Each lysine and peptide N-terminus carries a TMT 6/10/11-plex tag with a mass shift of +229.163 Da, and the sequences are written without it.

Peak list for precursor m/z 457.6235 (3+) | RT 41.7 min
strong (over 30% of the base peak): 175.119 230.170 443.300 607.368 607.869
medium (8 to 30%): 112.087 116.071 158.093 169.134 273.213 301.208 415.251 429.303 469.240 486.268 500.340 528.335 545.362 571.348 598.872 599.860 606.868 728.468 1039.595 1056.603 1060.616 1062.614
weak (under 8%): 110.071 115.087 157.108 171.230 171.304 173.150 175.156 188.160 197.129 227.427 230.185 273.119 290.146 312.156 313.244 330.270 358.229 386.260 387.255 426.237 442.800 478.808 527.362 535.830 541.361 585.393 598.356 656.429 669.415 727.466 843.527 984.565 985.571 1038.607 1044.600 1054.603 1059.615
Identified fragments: 112.087 (imm. R-17), 157.108 (y1-18), 158.093 (y1-17), 169.134 (internal-PV-28), 175.119 (y1), 197.129 (internal-PV), 230.170 (tag ion), 273.119 (y2-17), 273.213 (a1), 290.146 (y2), 301.208 (b1), 312.156 (internal-PVD), 387.255 (a2), 415.251 (b2), 443.300 (b4^2), 469.240 (y4-17), 478.808 (y6^2), 486.268 (y4), 500.340 (a3), 528.335 (b3), 535.830 (y7^2), 541.361 (b6^2), 585.393 (internal-NLK), 598.872 (b7^2), 669.415 (internal-KPVD), 843.527 (y5)
Likeliest peptide: ANLKPVDR, 99%
Modified residues: only the fixed ones
Protein: MICAL-like protein 2 (MICALL2, Q8IY33)
Location: 589-596
Organism: Homo sapiens

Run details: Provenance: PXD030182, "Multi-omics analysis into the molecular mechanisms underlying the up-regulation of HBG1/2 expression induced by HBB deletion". The sample material stems from Homo sapiens. Recorded for this sample: strain: HUDEP2; material: cells; mixed conditions: wild type and HBB knockout. The digesting enzyme was trypsin. Instrument: LTQ Orbitrap; fragmentation: HCD.